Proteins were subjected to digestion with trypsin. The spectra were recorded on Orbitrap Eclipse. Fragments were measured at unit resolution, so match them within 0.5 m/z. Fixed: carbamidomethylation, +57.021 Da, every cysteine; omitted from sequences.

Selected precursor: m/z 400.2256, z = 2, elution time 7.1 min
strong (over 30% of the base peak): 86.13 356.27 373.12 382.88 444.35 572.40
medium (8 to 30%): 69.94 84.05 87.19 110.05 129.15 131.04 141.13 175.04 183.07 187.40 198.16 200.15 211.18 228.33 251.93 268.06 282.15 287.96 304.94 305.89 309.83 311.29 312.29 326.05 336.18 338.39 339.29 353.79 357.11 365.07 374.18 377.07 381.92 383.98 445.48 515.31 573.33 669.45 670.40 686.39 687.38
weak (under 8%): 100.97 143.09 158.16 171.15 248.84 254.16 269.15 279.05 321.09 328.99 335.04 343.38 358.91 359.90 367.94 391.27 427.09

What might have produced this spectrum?
#1 LNGAAPTR, probability 0.99

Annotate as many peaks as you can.
y1-17 158.16
y1 175.04
a2 200.15
b2-17 211.18
b2 228.33
b4 356.27
b4 13C 357.11
y3 373.12
y3 13C 374.18
precursor-18^2 391.27
y4 444.35
y4 13C 445.48
y5 515.31
y6 572.40
y6 13C 573.33
y7 686.39